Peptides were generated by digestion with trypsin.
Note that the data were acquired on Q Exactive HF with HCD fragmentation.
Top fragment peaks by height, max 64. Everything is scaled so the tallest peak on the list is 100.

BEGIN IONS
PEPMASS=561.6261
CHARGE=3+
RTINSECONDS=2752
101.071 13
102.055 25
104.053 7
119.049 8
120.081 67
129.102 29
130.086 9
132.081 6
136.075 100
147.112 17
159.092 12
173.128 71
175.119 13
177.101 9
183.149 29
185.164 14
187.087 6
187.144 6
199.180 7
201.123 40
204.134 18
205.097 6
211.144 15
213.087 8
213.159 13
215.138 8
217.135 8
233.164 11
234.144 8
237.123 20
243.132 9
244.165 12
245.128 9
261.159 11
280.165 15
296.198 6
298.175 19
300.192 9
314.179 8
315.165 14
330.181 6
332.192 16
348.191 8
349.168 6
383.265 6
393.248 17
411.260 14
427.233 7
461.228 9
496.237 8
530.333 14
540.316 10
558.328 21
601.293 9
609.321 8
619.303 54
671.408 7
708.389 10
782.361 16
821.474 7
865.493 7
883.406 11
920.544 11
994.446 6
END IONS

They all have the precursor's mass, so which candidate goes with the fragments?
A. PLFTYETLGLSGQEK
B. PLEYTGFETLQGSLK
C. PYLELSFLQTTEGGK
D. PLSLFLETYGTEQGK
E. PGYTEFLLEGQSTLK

Answer: D (PLSLFLETYGTEQGK).

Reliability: secure
Fragment matches:
* 101.07 = imm. Q
* 102.06 = imm. E
* 120.08 = imm. F
* 129.10 = y1-H2O
* 130.09 = y1-NH3
* 136.08 = imm. Y
* 147.11 = y1
* 173.13 = int LS-CO
* 183.15 = a2
* 201.12 = int LS
* 204.13 = y2
* 211.14 = b2
* 215.14 = int LE-CO
* 233.16 = int LF-CO
* 243.13 = int LE
* 261.16 = int LF
* 280.17 = b3-H2O
* 298.18 = b3
* 314.18 = y3-H2O
* 315.17 = y3-NH3
* 330.18 = int SLF-H2O
* 332.19 = y3
* 348.19 = int SLF
* 383.27 = a4
* 393.25 = b4-H2O
* 411.26 = b4
* 530.33 = a5
* 540.32 = b5-H2O
* 558.33 = b5
* 601.29 = y6-H2O
* 619.30 = y6
* 671.41 = b6
* 782.36 = y7
* 883.41 = y8
* 994.45 = y9-H2O